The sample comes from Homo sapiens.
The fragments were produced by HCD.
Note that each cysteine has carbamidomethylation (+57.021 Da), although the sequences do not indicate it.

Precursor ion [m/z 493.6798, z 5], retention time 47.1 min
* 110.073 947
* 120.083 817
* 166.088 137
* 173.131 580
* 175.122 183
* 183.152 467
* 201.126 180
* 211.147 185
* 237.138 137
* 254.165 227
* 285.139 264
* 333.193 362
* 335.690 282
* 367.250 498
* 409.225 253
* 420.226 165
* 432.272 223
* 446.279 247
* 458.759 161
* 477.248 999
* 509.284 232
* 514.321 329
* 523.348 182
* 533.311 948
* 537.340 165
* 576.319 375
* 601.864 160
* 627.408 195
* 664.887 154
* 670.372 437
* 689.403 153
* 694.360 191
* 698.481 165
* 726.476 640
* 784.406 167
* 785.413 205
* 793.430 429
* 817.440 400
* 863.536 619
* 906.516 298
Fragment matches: 175.122 -> y1 +R, 333.193 -> y3 +AS, 446.279 -> y4 +L, 533.311 -> y5 +S, 670.372 -> y6 +H, 335.690 -> y6(2+), 817.440 -> y7 +F, 409.225 -> y7(2+), 458.759 -> y8(2+) +V, 509.284 -> y9(2+) +T, 254.165 -> b2 +RP, 367.250 -> b3 +L, 514.321 -> b4 +F, 627.408 -> b5 +L, 726.476 -> b6 +V, 863.536 -> b7 +H, 432.272 -> b7(2+), 537.340 -> b9(2+) +PI, 601.864 -> b10(2+) +E, 237.138 -> b2-17, 664.887 -> b12-18(2+), 698.481 -> a6, 173.131 -> internal TV-28, 183.152 -> internal PL-28, 201.126 -> internal TV, 211.147 -> internal PL, 285.139 -> internal FH, 110.073 -> imm(H), 120.083 -> imm(F)
Peptide call: RPLFLVHPIEGSTTVFHSLASR [high, 99%]
Mods: none
Theoretical neutral mass: 2463.3387 Da
Mass error: +9.7 ppm
Matched intensity: 76%
Organism: Homo sapiens
Observed mass: 2463.363 Da